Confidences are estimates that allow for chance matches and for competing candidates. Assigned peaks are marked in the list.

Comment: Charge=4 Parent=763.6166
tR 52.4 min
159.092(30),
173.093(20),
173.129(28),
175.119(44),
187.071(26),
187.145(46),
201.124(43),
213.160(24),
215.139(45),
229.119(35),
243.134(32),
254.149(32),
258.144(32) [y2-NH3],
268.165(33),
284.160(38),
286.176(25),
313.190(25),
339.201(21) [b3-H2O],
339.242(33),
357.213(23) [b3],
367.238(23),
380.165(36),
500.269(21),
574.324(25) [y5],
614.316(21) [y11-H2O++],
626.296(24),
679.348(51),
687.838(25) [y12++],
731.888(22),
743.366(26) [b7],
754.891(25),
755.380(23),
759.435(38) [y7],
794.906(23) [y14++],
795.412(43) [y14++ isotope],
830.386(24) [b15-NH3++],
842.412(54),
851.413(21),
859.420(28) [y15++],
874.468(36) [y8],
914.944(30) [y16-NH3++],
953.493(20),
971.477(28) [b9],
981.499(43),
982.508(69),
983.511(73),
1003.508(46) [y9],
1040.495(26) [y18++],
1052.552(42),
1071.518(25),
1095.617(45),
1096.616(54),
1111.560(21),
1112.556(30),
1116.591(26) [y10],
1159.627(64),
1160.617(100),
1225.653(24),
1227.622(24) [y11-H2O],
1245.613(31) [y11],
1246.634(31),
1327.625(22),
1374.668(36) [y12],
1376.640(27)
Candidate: LKN[Deamidated]AEADLDSM[Oxidation]QETIEELEDGKADLQK picked at isotope +1 (very likely, 90%)
Elemental formula: C126H208N32O53S
Share of listed intensity explained: 28%
Measured neutral mass: 3050.437 Da (M+1 peak)
Residues whose order the peaks leave open: L1-N3, A4-D7, L8-D9, S10-Q12, T14-I15, G21-K22, A23-K27

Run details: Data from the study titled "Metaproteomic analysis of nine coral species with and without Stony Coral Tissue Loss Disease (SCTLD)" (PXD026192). Conditions of this sample: organism: Pseudodiploria clivosa; material: coral nubbin (tissue with skeleton). The protease used was trypsin. Acquisition instrument: Orbitrap Fusion Lumos.